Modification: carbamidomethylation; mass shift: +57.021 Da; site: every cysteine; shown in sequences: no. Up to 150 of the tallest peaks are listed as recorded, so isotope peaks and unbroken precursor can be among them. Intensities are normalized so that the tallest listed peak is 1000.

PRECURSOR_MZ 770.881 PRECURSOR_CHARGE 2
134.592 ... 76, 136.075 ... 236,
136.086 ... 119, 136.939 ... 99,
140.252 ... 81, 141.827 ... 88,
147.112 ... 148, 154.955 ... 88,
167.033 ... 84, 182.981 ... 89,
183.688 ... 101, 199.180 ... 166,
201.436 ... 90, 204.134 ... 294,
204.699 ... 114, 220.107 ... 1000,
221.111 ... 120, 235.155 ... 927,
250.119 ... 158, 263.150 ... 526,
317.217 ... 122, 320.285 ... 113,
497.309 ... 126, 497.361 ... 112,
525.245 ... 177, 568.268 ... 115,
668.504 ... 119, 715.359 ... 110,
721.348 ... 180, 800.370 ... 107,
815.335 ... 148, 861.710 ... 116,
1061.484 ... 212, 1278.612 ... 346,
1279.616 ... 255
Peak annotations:
ion	m/z
immonium Y	136.075
y1	147.112
y2	204.134
a2	235.155
b2	263.150
y3	317.217
b4	525.245
b7	800.370
b9	1061.484
y11	1278.612
y11 13C	1279.616
Match: (+26.02)-VHFDAFGFNYLGK
Confidence: weak
Neutral mass: 1539.747 Da

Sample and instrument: Organism(s): Flavobacterium johnsoniae UW101. Sample conditions: strain: UW101; extract: SDS-PAGE gel bands, trypsin digest. Proteolytic enzyme: trypsin. Instrument of acquisition: Orbitrap Fusion Lumos.